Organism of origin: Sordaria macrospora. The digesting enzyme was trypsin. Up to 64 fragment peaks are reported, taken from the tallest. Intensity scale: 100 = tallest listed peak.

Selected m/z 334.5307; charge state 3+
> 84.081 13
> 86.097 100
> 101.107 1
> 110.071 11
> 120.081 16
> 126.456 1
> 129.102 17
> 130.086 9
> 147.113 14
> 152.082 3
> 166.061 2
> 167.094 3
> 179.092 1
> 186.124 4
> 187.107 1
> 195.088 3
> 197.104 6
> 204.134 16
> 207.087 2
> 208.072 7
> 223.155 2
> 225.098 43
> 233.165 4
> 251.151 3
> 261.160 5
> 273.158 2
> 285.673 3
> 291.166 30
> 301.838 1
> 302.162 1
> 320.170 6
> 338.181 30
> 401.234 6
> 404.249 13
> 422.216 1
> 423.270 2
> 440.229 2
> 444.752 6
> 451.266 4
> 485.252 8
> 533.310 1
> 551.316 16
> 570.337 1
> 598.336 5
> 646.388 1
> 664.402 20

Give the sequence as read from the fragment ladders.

The neutral mass of the precursor (m/z 334.5307, 3+) is 1000.570 Da.

y series, reading in from the C-terminus, initial value water plus a proton (19.018):
y1 147.113: +128.095 = K
y2 204.134: +57.021 = G
y3 291.166: +87.032 = S
y4 404.249: +113.083 = L/I
y5 551.316: +147.067 = F
y6 664.402: +113.086 = L/I
Whole peptide (MH+) minus the last y ion: 337.18 = a stretch that the mass alone does not identify

b-ion ladder, read starting at the N-terminus, from a single proton (1.007):
b? 338.181: +337.174 = a stretch that the mass alone does not identify
b? 451.266: +113.085 = L/I
b? 598.336: +147.070 = F

The steps fix [337.174 Da]LFLSGK, where a mass stands for residues that they leave open. L stands for leucine or isoleucine, which have the same mass.

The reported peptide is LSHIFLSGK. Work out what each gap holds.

- LSH: calculated 337.175, observed 337.174
Peptide mass: 1000.571 Da (calculated).

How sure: 99%
Fragment assignments:
86.097  immonium L/I
225.098  internal SH
291.166  y3
338.181  b3
664.402  y6
129.102  y1-H2O
204.134  y2
120.081  immonium F
551.316  y5
147.113  y1
404.249  y4
84.081  immonium K-NH3
110.071  immonium H
130.086  y1-NH3
485.252  internal SHIF
320.170  b3-H2O
401.234  y7++
444.752  y8++
197.104  internal SH-CO
261.160  internal IF
598.336  b5
186.124  y2-H2O
451.266  b4
233.165  internal IF-CO
251.151  internal HI
273.158  y3-H2O
423.270  a4
207.087  internal SH-H2O
223.155  internal HI-CO
570.337  a5
533.310  y5-H2O
646.388  y6-H2O
101.107  immonium K
187.107  y2-NH3